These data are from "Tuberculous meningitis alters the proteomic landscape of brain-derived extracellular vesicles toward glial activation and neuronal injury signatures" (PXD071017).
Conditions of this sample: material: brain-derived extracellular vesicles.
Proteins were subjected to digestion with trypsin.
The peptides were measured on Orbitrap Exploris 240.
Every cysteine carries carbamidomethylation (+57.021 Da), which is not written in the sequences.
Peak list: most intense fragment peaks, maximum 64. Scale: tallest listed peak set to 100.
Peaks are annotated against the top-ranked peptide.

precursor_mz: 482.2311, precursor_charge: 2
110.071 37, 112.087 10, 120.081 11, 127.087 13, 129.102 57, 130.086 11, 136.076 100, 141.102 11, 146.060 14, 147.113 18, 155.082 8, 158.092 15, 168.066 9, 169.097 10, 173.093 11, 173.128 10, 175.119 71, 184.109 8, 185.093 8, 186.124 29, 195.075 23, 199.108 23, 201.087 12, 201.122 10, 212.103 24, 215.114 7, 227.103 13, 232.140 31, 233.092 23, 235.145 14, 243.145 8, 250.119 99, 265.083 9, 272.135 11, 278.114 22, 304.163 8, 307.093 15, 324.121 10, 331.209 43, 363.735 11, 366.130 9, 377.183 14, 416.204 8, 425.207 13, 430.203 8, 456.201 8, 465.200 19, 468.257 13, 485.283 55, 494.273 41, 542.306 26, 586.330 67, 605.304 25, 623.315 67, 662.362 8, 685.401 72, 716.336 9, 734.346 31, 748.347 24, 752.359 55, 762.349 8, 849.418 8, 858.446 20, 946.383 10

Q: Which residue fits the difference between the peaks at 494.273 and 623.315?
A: The interval measures 129.042 and matches glutamate (E), residue mass 129.043.

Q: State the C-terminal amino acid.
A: Arginine, i.e. R.

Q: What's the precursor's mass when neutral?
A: (m/z − 1.00728) × 2 = 962.448 Da.

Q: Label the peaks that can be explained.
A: 175.119 (y(1) +R), 232.140 (y(2) +G), 331.209 (y(3) +V), 494.273 (y(4) +Y), 623.315 (y(5) +E), 752.359 (y(6) +E), 849.418 (y(7) +P), 425.207 (y(7)++), 212.103 (b(2) +NP), 158.092 (y(1)-NH3), 215.114 (y(2)-NH3), 605.304 (y(5)-H2O), 734.346 (y(6)-H2O), 416.204 (y(7)-H2O++), 195.075 (b(2)-NH3), 324.121 (b(3)-NH3), 184.109 (a(2)), 112.087 (immonium R-NH3), 136.076 (immonium Y)

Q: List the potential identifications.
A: NPEEYVGR (0.99)
Probably co-isolated: NYVTPVNR (2+), giving 278.114 (b(2)), 377.183 (b(3)), 485.283 (y(4)), 586.330 (y(5)), 685.401 (y(6))